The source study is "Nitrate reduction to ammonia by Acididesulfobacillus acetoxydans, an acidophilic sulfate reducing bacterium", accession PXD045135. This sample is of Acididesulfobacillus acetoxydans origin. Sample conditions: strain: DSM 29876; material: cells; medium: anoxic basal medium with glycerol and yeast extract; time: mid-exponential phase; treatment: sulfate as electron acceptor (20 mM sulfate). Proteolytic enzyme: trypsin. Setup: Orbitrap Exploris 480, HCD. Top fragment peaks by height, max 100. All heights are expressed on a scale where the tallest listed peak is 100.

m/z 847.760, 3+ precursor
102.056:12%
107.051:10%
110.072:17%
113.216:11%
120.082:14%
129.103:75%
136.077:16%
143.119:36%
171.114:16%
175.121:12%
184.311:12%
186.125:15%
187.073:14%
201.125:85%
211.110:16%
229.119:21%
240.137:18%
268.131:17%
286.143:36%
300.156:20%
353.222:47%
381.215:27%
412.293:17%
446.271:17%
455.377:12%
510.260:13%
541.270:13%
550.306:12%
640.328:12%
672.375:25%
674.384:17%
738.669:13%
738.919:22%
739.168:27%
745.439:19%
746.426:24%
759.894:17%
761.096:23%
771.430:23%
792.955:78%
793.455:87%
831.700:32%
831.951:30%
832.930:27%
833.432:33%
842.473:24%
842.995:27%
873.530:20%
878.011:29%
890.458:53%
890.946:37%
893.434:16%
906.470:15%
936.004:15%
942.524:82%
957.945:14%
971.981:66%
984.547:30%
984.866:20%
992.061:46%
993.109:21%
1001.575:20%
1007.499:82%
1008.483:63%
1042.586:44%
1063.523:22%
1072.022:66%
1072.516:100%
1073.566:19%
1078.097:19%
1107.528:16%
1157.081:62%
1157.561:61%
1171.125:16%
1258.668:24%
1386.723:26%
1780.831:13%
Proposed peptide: EVGIEAYDFMQDAAQKAVELARS - 90%
PTMs: none
Monoisotopic mass: 2540.2217 Da
Share of listed intensity explained: 42%
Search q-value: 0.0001
Measured neutral mass: 2540.258 Da
Order not fixed by the main ion series: E1-V2, F9-M10, D12-A14, V18-E19, L20-S23
Peak assignments:
102.056 a1
120.082 imm F
136.077 imm Y
201.125 a2
211.110 b2-H2O
229.119 b2
268.131 b3-H2O
286.143 b3
300.156 GIE internal
381.215 b4-H2O
446.271 y4
510.260 b5-H2O
674.384 y6
745.439 y7
832.930 y15(2+)
833.432 y15(2+) iso1
873.530 y8
890.458 y16(2+)
971.981 y17(2+)
984.547 y9-NH3
1001.575 y9
1007.499 y18(2+)
1063.523 y19-NH3(2+)
1072.022 y19(2+)
1072.516 y19(2+) iso1
1157.081 y21(2+)
1258.668 y12
1386.723 y13